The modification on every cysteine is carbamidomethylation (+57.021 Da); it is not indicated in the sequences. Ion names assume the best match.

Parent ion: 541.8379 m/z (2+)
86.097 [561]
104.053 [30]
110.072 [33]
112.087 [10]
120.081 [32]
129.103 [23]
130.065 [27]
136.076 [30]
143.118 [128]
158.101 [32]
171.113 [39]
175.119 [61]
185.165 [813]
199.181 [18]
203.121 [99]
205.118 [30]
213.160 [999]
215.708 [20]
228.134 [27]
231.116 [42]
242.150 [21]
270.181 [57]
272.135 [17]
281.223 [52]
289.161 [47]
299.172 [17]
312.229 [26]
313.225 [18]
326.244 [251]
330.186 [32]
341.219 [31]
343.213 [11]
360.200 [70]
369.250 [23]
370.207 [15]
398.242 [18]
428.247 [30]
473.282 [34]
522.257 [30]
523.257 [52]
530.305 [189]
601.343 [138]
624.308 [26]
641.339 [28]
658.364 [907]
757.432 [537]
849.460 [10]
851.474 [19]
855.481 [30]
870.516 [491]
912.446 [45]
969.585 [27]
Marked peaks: 175.119 is y1 +R, 360.200 is y4 +GAG, 601.343 is y7 +LAG, 870.516 is y10 +GLV, 213.160 is b2 +VL, 270.181 is b3 +G, 185.165 is a2, 143.118 is LG-CO internal, 171.113 is LG internal, 242.150 is LAG internal, 299.172 is LAGG internal, 326.244 is LVL internal, 341.219 is VLAG internal, 86.097 is L/I immonium, 112.087 is R-NH3 immonium
Candidates:
1. VLGLVLAGGAGR, probability 80%
2. VLGLVALGGAGR, probability 5%
Neutral mass: 1081.661 Da

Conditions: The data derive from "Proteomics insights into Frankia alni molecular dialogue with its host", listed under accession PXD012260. Source organism: Frankia alni ACN14a. Conditions of this sample: strain: ACN14a. The digesting enzyme was trypsin. The experiment used Q Exactive as its mass spectrometer.